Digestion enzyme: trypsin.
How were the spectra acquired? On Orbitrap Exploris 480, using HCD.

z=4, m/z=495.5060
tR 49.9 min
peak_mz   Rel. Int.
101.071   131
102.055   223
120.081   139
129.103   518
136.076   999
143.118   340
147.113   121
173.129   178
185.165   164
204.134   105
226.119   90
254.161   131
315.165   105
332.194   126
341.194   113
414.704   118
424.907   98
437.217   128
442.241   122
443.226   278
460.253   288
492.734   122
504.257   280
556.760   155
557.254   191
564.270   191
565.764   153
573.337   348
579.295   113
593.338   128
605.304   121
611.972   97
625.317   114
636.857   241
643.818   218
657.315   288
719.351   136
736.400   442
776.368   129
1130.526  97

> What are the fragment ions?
{"y1 +K": 147.113, "y2 +G": 204.134, "y3 +Q": 332.194, "y4 +Q": 460.253, "y5 +I": 573.337, "y6 +Y": 736.400, "b2 +RP": 254.161, "b3 +S": 341.194, "b4 +Y": 504.257, "b5 +T": 605.304, "b6 +N": 719.351, "b7 +G": 776.368, "b8++ +P": 437.217, "b10 +QE": 1130.526, "b10++": 565.764, "y1-H2O": 129.103, "y3-NH3": 315.165, "y4-H2O": 442.241, "y4-NH3": 443.226, "b9-NH3++": 492.734, "b10-H2O++": 556.760, "b10-NH3++": 557.254, "internal-PQ": 226.119, "immonium Q": 101.071, "immonium E": 102.055, "immonium Y": 136.076}

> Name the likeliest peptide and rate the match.
RPSYTNGPQEIYIQQGK (prob. 99%)

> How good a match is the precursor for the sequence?
theoretical_mz=495.5050; error=+2.0 ppm.

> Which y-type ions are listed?
y1, y2, y3, y4, y5 and y6.

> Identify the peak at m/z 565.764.
At m/z 565.764 the ion is b10++, which denotes the first 10 residues (RPSYTNGPQE), charge 2+.

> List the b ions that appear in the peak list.
b2, b3, b4, b5, b6, b7, b8 and b10.